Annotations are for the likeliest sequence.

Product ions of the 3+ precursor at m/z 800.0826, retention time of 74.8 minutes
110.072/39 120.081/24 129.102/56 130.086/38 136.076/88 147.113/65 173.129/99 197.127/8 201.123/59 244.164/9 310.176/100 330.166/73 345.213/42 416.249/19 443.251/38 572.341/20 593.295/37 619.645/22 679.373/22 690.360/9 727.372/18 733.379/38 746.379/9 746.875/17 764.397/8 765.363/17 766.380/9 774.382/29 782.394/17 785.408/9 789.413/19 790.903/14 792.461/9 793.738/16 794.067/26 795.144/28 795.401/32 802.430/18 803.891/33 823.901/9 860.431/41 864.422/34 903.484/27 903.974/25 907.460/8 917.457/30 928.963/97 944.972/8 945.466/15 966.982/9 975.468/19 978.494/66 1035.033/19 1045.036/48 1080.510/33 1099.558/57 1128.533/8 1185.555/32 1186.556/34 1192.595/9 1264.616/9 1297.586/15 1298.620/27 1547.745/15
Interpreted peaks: 310.176 y2, 173.129 a2, 928.963 y16^2, 136.076 Y immonium, 330.166 b3, 978.494 y17^2, 147.113 y1, 201.123 b2, 1099.558 y19^2, 129.102 y1-H2O, 1045.036 b19^2, 860.431 y15^2, 110.072 H immonium, 733.379 y19^3, 443.251 b4, 130.086 y1-NH3, 593.295 y5, 803.891 y14^2, 903.484 b16^2, 794.067 precursor-H2O^3, 679.373 b6, 1035.033 y18^2, 789.413 b14^2, 792.461 b7, 690.360 y18^3, 746.379 y13^2, 1192.595 y10
Leading candidate: TVEIVHIDIADRSQVEPADYK - 0.99
Monoisotopic mass: 2397.2176 Da
Precursor error: +3.5 ppm
Explained intensity: 63%
Taxon: Mus musculus
Residues the ladder does not order: T1-V2, I9-D11, R12-Q14, V15-E16, P17-D19

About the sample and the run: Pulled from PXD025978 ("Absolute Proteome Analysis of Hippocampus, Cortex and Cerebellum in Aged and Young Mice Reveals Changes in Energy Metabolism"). This sample is of Mus musculus origin. Proteolysis: trypsin. The spectra come from Q Exactive HF, and fragmentation was by HCD.